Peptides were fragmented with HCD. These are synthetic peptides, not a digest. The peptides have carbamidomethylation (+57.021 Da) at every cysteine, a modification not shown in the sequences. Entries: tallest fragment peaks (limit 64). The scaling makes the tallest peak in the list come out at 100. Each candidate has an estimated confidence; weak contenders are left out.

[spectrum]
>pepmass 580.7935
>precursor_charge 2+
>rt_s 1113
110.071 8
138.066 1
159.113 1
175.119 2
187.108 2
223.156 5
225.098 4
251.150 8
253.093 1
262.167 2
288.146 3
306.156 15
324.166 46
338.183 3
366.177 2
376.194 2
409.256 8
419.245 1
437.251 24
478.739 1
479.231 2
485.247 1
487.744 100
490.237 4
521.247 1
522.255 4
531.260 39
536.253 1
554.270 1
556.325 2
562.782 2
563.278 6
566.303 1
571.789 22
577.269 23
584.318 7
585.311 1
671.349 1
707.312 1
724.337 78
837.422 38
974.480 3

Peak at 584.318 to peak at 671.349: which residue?
The distance between the peaks is 87.031, which fits the residue mass of serine (S), 87.032.

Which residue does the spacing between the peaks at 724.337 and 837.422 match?
The spacing of 113.085 matches leucine or isoleucine (L/I), whose residue mass is 113.084.

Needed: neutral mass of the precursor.
Computed: 1159.572 Da. Method: (m/z − 1.00728) × 2.

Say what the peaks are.
487.744: y(8)++
724.337: y(6)
324.166: b(3)
531.260: y(9)++
837.422: y(7)
437.251: b(4)
577.269: y(5)
571.789: precursor-H2O++
306.156: b(3)-H2O
251.150: int(HI)
409.256: a(4)
110.071: imm(H)
584.318: b(5)
223.156: int(HI-CO)
225.098: int(SH)
490.237: y(4)
522.255: y(9)-H2O++
974.480: y(8)
338.183: int(SHI)
175.119: y(1)
479.231: y(8)-NH3++
556.325: a(5)
187.108: b(2)
376.194: y(3)
478.739: y(8)-H2O++
707.312: y(6)-NH3
671.349: b(6)
159.113: a(2)
419.245: b(4)-H2O
566.303: b(5)-H2O

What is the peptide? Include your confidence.
VSHIFSNSNR
Confidence in the match: almost certain, 99%
Runners-up: none found

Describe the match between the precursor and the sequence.
Expected m/z 580.7940; deviation -0.8 ppm.

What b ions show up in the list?
b2, b3, b4, b5 and b6.

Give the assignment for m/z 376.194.
Ion: y(3). m/z: 376.194. Corresponds to the last 3 residues (SNR), charge 1+.

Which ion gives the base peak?
Ion y(8)++ is the peak at m/z 487.744: the last 8 residues (HIFSNSNR), charge 2+.